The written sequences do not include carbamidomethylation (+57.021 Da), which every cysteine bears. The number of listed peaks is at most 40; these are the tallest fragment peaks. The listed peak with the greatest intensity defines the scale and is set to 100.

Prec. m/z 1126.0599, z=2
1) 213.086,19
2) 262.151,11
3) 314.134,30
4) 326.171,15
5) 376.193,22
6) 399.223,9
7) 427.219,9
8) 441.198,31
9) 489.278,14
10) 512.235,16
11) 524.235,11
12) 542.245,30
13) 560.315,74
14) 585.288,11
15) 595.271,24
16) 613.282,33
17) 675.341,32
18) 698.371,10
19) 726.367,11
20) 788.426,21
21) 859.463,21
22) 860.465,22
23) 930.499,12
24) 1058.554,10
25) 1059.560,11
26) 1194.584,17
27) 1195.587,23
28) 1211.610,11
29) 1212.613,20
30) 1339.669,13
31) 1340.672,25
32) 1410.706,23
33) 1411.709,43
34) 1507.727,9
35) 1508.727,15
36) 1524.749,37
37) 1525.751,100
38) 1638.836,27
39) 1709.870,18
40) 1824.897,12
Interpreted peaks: 1340.67 = y11; 1411.71 = y12 +A; 1525.75 = y13 +N; 1638.84 = y14 +L; 512.24 = b5; 613.28 = b6 +T; 726.37 = b7 +L; 1508.73 = y13-17; 595.27 = b6-18; 585.29 = a6; 698.37 = a7; 542.25 = int. PDDTL
Rank 1: LAPDDTLNAALMKLQHNDDR - very likely, 90%
Calculated mass: 2250.1063 Da | Mass error: -0.5 ppm | Share of listed intensity explained: 38%

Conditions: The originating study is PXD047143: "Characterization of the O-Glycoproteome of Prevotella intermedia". The sample is from Prevotella intermedia ATCC 25611 = DSM 20706. Experimental condition: strain: ATCC 25611. Protease: trypsin. Instrument = Orbitrap Fusion Lumos.